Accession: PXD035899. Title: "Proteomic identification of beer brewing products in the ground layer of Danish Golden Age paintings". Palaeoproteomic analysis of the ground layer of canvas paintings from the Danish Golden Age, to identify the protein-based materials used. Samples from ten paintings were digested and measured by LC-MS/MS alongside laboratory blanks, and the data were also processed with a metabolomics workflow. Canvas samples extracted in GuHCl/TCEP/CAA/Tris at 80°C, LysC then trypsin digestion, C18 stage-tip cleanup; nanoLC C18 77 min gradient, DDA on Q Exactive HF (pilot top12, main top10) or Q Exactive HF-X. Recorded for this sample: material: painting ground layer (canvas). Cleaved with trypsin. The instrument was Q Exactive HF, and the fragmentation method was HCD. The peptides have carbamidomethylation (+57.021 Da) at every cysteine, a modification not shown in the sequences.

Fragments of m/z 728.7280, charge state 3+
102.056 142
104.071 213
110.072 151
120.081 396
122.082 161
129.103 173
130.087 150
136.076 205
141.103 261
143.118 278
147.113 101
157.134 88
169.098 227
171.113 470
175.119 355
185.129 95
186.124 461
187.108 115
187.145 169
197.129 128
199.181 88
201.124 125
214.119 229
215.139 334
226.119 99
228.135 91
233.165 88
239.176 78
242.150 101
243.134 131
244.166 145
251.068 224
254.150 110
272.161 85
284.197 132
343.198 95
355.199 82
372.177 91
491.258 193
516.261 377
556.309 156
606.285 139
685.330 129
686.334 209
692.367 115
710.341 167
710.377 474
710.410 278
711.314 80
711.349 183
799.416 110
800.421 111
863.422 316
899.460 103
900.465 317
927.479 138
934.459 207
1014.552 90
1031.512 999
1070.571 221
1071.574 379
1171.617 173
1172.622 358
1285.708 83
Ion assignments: 102.056 [E immonium] | 175.119 [y1] | 186.124 [a2] | 214.119 [b2] | 226.119 [int PAG] | 242.150 [int AGL] | 254.150 [int VTA-H2O] | 272.161 [int VTA] | 284.197 [int GLI] | 343.198 [int TAGL] | 372.177 [int IEE] | 491.258 [y4] | 516.261 [y10++] | 556.309 [b6] | 606.285 [y5] | 863.422 [y8] | 927.479 [b9] | 934.459 [y9] | 1031.512 [y10]
Sequence: NVTAGLIEEILPAGSIDNTTR (fairly high, 90%)
Modifications: none | Calculated mass: 2183.1434 Da | Precursor error: +8.6 ppm | Intensity explained: 35% | Source protein: Serpin-Z7 (PAZ7, Q43492) | Position in protein: 154-174